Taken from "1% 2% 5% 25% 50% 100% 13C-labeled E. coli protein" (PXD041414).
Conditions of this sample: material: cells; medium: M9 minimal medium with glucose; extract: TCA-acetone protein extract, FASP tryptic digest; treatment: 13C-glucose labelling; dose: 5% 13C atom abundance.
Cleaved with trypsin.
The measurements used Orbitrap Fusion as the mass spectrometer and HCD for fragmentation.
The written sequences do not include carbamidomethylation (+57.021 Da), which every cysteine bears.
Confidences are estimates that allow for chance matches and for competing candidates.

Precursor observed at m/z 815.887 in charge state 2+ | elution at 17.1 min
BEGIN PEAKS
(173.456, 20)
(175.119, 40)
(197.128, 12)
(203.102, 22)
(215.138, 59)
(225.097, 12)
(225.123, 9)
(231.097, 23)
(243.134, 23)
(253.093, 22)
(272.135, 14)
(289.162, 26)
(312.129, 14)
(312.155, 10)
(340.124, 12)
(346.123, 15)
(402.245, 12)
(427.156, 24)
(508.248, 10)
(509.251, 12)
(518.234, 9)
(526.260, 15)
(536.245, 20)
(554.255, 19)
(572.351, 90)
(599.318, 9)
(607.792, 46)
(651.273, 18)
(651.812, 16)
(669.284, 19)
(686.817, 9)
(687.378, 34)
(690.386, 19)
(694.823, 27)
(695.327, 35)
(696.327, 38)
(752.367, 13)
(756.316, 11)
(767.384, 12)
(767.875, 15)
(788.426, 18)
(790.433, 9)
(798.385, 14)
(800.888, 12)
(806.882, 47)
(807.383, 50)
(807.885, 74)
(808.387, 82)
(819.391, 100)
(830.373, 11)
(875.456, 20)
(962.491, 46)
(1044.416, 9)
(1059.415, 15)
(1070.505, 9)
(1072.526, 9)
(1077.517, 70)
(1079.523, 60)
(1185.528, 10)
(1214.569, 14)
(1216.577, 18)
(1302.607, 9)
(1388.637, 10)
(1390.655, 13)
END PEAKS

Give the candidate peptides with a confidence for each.
EISSHDSSTN(+0.98)GLINR (secure)

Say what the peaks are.
572.351 (y(5)), 808.387 (parent-H2O++ 13C3), 807.885 (parent-H2O++ 13C2), 1077.517 (y(10)), 215.138 (a(2)), 807.383 (parent-H2O++ 13C), 806.882 (parent-H2O++), 962.491 (y(9)), 607.792 (y(11)++), 175.119 (y(1)), 695.327 (y(13)++ 13C), 687.378 (y(6)), 694.823 (y(13)++), 289.162 (y(2)), 427.156 (int SSHD), 243.134 (b(2)), 253.093 (int HD), 536.245 (b(5)-H2O), 875.456 (y(8)), 669.284 (b(6)), 554.255 (b(5)), 651.273 (b(6)-H2O), 788.426 (y(7)), 526.260 (a(5)), 1059.415 (b(10)), 1214.569 (y(11)), 272.135 (y(2)-NH3), 312.129 (int SSH), 225.097 (int SH), 340.124 (int SHD), 402.245 (y(3)), 756.316 (b(7)), 312.155 (b(3)-H2O), 1388.637 (y(13)), 225.123 (b(2)-H2O)

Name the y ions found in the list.
y1, y2, y3, y5, y6, y7, y8, y9, y10, y11 and y13.

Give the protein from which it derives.
Glucose-6-phosphate isomerase (pgi, P0A6T2), residues 529 to 543.

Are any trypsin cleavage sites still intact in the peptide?
It has none.

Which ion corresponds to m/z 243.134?
m/z 243.134 is labelled b(2), which refers to the first 2 residues (EI), charge 1+.